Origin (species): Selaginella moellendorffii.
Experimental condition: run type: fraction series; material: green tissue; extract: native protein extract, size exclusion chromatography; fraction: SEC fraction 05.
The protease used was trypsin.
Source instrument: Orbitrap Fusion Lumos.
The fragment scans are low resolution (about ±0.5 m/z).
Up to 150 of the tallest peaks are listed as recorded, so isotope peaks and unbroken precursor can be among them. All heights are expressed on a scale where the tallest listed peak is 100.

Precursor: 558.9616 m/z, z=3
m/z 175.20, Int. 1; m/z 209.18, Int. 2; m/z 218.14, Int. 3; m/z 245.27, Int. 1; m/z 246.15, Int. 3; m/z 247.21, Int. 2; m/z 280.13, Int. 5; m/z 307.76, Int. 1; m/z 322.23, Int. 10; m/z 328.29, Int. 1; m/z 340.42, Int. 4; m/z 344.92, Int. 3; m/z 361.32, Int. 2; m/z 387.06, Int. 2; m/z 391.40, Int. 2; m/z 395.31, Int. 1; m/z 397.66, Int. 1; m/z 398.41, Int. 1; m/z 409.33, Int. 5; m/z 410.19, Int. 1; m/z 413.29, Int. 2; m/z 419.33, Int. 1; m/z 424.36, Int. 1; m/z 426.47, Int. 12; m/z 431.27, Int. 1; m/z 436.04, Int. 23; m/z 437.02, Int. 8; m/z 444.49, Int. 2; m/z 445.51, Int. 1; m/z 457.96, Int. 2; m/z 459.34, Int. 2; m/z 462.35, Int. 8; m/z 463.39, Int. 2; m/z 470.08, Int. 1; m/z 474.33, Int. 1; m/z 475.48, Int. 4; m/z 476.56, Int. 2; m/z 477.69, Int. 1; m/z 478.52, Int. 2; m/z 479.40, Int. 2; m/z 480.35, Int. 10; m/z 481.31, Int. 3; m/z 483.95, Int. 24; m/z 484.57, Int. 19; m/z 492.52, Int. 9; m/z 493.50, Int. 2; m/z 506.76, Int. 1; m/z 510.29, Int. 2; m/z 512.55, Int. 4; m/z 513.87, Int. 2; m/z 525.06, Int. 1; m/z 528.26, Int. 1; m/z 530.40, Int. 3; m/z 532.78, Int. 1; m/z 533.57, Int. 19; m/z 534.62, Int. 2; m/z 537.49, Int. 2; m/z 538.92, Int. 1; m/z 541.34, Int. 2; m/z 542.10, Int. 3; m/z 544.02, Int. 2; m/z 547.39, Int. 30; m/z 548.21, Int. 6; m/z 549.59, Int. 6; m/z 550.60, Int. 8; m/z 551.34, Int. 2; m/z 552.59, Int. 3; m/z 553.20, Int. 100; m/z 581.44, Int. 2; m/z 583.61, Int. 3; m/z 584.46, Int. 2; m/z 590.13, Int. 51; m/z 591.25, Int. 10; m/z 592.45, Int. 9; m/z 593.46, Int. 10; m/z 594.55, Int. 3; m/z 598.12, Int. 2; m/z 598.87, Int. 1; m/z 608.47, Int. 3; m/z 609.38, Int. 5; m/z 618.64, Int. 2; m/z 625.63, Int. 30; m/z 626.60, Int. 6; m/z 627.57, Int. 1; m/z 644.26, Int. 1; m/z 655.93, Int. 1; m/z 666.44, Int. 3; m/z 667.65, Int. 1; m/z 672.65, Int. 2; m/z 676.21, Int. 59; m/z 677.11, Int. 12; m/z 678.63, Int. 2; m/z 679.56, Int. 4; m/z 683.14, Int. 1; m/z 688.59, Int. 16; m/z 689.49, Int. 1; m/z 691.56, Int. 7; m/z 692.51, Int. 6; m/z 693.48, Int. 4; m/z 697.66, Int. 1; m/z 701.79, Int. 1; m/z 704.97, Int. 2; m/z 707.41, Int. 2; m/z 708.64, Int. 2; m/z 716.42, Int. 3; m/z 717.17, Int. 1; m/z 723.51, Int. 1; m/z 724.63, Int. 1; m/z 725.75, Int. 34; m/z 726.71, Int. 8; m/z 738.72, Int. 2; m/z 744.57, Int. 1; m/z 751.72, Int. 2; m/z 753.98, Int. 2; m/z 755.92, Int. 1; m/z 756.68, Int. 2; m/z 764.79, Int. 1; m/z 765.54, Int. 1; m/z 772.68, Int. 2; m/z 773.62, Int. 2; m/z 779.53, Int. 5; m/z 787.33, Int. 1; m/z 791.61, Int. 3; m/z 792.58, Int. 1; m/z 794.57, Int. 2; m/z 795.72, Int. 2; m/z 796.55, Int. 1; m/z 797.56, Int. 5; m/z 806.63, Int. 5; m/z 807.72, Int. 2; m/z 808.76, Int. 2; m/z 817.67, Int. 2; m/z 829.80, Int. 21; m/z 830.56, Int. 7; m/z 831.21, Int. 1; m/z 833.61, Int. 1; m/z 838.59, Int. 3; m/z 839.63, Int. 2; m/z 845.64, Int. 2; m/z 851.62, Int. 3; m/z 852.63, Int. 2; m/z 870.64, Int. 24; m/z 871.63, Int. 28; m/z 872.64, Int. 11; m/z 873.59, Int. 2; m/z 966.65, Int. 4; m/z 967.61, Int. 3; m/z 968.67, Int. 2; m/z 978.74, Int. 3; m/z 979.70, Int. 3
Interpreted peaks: {"608.47": "y5", "483.95": "y9 2+", "533.57": "y10 2+", "590.13": "y11 2+", "625.63": "y12 2+", "676.21": "y13 2+", "725.75": "y14 2+", "480.35": "b5-NH3", "593.46": "b6-NH3", "426.47": "y8 2+ or b4", "553.20": "prec-H2O 3+", "481.31": "b5-NH3 M+1", "594.55": "b6-NH3 M+1"}
Sequences that fit:
1. QPVTALVDGDADAFKK: 99%
Chemical formula: C74H119N19O25
Monoisotopic mass: 1673.8625 Da
Precursor mass error: +0.3 ppm
Explained intensity: 40%
Backbone bonds with an ion: 7 of 15
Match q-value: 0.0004
Measured neutral mass: 1673.863 Da